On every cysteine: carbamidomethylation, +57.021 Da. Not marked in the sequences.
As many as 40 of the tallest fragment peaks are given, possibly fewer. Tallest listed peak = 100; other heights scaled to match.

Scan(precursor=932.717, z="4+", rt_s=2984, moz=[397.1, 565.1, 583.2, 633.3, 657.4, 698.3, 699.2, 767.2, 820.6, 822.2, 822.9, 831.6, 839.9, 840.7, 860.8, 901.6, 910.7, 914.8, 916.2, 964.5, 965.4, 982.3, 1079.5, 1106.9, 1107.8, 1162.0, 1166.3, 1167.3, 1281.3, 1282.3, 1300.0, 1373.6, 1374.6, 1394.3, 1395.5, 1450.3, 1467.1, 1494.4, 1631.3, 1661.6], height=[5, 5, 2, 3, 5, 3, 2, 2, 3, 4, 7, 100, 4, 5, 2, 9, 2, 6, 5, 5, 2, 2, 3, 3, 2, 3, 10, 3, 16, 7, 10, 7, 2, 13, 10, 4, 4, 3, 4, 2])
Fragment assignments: none made
Proposed peptides: unknown
Observed mass: 3726.839 Da

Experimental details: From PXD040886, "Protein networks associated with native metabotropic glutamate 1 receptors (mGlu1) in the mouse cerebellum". The origin of the sample is Mus musculus. Digested with trypsin. The fragmentation method was CID, and the measurements were made on LTQ Orbitrap. Fragment m/z values are accurate only to about 0.5.